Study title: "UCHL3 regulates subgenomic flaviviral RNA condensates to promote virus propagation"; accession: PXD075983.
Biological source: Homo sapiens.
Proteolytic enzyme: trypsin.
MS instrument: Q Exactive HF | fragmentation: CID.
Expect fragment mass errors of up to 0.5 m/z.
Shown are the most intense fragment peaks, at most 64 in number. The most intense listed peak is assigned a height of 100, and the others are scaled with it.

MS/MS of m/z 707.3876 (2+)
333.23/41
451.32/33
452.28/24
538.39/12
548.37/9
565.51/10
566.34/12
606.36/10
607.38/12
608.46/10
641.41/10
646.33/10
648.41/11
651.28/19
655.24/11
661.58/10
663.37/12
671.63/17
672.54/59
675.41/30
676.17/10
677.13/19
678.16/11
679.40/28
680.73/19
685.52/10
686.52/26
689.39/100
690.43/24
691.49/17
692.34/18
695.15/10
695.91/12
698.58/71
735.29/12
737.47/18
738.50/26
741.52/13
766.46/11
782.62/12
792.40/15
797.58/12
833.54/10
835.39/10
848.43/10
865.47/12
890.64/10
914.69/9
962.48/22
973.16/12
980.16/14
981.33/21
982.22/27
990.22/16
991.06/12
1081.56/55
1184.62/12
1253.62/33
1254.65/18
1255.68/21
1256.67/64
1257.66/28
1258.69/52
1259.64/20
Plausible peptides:
#1 [+304.2071]-FNLSVTDASR [98%]
PTMs: a TMTpro tag on the N-terminus
Calculated mass: 1412.7584 Da
Error: +1.6 ppm
Share of listed intensity explained: 27%
Bond coverage: 6 of 9
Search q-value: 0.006
Taxon: Homo sapiens
Fragment ions:
333.23	y3
452.28	b1
538.39	a2
548.37	b2-H2O
566.34	b2
648.41	y6
679.40	b3
698.58	prec-H2O++
735.29	y7
738.50	a4
766.46	b4
848.43	y8
865.47	b5
962.48	y9
1081.56	b7